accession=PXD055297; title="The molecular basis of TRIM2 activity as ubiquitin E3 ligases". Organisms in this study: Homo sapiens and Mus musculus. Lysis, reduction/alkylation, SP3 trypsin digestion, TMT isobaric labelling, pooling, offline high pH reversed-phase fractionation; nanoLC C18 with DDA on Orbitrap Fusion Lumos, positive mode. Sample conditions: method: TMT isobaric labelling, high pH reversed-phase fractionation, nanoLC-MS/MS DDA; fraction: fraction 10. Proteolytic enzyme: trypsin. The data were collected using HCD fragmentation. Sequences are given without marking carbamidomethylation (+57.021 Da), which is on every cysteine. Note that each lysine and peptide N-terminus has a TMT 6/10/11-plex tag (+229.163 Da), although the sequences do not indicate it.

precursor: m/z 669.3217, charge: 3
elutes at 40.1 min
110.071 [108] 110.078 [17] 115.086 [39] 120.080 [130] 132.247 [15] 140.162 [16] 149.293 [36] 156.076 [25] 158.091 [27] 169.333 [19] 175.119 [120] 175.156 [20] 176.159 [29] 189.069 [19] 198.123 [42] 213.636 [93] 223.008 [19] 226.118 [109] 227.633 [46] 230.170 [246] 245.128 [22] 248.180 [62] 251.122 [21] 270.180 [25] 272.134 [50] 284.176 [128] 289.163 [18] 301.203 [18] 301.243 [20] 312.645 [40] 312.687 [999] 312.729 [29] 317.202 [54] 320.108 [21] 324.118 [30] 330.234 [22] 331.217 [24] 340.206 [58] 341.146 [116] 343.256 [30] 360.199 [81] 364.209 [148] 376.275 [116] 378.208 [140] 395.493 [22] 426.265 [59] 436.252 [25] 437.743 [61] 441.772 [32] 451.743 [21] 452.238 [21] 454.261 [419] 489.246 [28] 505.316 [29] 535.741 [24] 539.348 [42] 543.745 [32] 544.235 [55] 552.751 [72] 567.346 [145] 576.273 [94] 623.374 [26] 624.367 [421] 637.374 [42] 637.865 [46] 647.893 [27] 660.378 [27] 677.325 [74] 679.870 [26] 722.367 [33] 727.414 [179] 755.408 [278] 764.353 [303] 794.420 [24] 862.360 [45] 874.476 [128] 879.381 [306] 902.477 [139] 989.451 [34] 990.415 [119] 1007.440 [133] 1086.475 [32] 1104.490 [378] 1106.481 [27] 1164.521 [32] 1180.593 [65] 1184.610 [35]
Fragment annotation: {"110.071": "Imm-H", "120.080": "Imm-F", "158.091": "y1-NH3", "175.119": "y1", "189.069": "int(GM)", "198.123": "int(PQ-CO)", "226.118": "int(PQ)", "227.633": "b2²⁺", "230.170": "whole tag", "245.128": "y4²⁺", "272.134": "y2-NH3", "284.176": "b3²⁺", "289.163": "y2", "312.687": "b4²⁺", "317.202": "b1", "341.146": "int(PQN[Deamidated])", "360.199": "y3", "378.208": "b5²⁺", "426.265": "a2", "436.252": "b2-H2O", "451.743": "b6²⁺", "454.261": "b2", "489.246": "y4", "539.348": "a3", "543.745": "y10-H2O²⁺", "544.235": "y10-NH3²⁺", "552.751": "y10²⁺", "567.346": "b3", "576.273": "y5", "624.367": "b4", "677.325": "y6", "727.414": "a5", "755.408": "b5", "764.353": "y7", "862.360": "y8-NH3", "874.476": "a6", "879.381": "y8", "902.477": "b6", "990.415": "y9-NH3", "1007.440": "y9", "1086.475": "y10-H2O", "1104.490": "y10"}
Putative IDs:
* SHLGMFPQN[Deamidated]STSEANR 99%
Monoisotopic mass: 2004.9526 Da
Precursor mass error: -4.7 ppm
Matched intensity: 79%
Bond coverage: 15 of 15
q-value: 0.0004
Source protein: Peptidyl-tRNA hydrolase 2, mitochondrial (Ptrh2, Q8R2Y8)
Protein positions: 35-50
Taxon: Mus musculus
Observed mass: 2004.943 Da